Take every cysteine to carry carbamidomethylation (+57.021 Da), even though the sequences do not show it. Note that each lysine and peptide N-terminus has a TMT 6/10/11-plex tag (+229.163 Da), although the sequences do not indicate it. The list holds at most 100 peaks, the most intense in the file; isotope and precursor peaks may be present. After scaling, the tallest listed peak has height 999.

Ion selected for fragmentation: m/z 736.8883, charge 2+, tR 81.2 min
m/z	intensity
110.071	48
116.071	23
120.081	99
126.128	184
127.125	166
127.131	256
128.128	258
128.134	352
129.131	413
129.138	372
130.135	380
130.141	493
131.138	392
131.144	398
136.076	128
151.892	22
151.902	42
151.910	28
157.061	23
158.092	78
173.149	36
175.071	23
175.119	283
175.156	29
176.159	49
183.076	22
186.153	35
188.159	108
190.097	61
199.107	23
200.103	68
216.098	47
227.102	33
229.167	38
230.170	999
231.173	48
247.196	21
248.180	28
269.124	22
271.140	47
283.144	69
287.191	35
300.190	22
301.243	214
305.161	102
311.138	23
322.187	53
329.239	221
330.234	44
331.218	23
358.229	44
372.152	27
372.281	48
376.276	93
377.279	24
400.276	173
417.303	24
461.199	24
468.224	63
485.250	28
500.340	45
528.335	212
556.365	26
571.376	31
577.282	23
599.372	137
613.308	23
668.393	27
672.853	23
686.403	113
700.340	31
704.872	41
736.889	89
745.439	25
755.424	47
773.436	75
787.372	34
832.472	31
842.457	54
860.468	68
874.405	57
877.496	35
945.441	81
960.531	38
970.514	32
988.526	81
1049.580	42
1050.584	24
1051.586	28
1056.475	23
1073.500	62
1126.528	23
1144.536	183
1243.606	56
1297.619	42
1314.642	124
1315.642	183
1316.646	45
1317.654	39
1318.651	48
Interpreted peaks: 175.12 = y(1)+; 322.19 = y(2)+; 485.25 = y(3)+; 613.31 = y(4)+; 700.34 = y(5)+; 787.37 = y(6)+; 874.41 = y(7)+; 945.44 = y(8)+; 1073.50 = y(9)+; 1144.54 = y(10)+; 329.24 = b(1)+; 400.28 = b(2)+; 528.34 = b(3)+; 599.37 = b(4)+; 686.40 = b(5)+; 773.44 = b(6)+; 860.47 = b(7)+; 988.53 = b(8)+; 158.09 = y(1)-NH3+; 305.16 = y(2)-NH3+; 468.22 = y(3)-NH3+; 1056.48 = y(9)-NH3+; 1126.53 = y(10)-H2O+; 668.39 = b(5)-H2O+; 755.42 = b(6)-H2O+; 842.46 = b(7)-H2O+; 970.51 = b(8)-H2O+; 301.24 = a(1)+; 372.28 = a(2)+; 500.34 = a(3)+; 571.38 = a(4)+; 745.44 = a(6)+; 832.47 = a(7)+; 960.53 = a(8)+; 736.89 = precursor++; 157.06 = internal SS-H2O; 175.07 = internal SS; 200.10 = internal AQ; 216.10 = internal SQ; 271.14 = internal AQA; 283.14 = internal YF-CO; 311.14 = internal YF; 120.08 = immonium F; 136.08 = immonium Y; 230.17 = cleaved tag; 126.13 = reporter ion; 127.13 = reporter ion; 127.13 = reporter ion; 128.13 = reporter ion; 128.13 = reporter ion; 129.13 = reporter ion; 129.14 = reporter ion; 130.14 = reporter ion; 130.14 = reporter ion; 131.14 = reporter ion; 131.14 = reporter ion; 231.17 = cleaved tag isotope
Ranking: {"VAQASSSQYFR": "99%"}
Formula: C62[13C]4H102N17[15N]O20
Monoisotopic mass: 1471.7622 Da
Taxon: Sus scrofa
Precursor neutral mass: 1471.762 Da

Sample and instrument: Sample origin: Sus scrofa domesticus. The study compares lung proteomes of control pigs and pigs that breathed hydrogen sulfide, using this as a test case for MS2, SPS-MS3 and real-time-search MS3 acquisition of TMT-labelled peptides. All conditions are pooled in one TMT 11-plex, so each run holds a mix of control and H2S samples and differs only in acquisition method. Recorded for this sample: material: lung tissue; tmt mix: control and hydrogen sulfide inhalation lung samples; fraction: fraction 4. Digestion of the proteins employed trypsin. Note that the data were acquired on Orbitrap Fusion Lumos with HCD fragmentation.